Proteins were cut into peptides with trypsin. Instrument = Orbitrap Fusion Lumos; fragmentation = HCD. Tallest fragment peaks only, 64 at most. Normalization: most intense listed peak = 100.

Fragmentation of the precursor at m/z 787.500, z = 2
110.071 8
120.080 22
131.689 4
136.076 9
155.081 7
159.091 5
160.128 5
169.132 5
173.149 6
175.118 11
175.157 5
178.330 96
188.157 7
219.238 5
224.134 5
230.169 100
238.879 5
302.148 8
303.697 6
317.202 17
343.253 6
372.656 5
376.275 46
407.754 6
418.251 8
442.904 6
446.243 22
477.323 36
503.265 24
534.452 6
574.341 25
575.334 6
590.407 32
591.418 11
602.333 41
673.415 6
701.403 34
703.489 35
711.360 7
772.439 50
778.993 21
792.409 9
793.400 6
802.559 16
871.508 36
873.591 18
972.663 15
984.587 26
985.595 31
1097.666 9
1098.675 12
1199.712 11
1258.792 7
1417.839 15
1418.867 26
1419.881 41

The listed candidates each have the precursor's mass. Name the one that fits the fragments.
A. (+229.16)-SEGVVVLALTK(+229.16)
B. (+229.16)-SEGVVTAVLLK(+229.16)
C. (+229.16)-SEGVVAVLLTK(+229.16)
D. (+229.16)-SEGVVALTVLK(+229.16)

The answer is (+229.16)-SEGVVAVLLTK(+229.16), option C.

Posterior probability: 99%
Peak annotations: 376.275: y1 | 477.323: y2 | 590.407: y3 | 703.489: y4 | 802.559: y5 | 873.591: y6 | 972.663: y7 | 317.202: b1 | 446.243: b2 | 503.265: b3 | 602.333: b4 | 701.403: b5 | 772.439: b6 | 871.508: b7 | 984.587: b8 | 1097.666: b9 | 418.251: a2 | 574.341: a4 | 778.993: prec-17^2 | 230.169: intact tag | 985.595: b8+i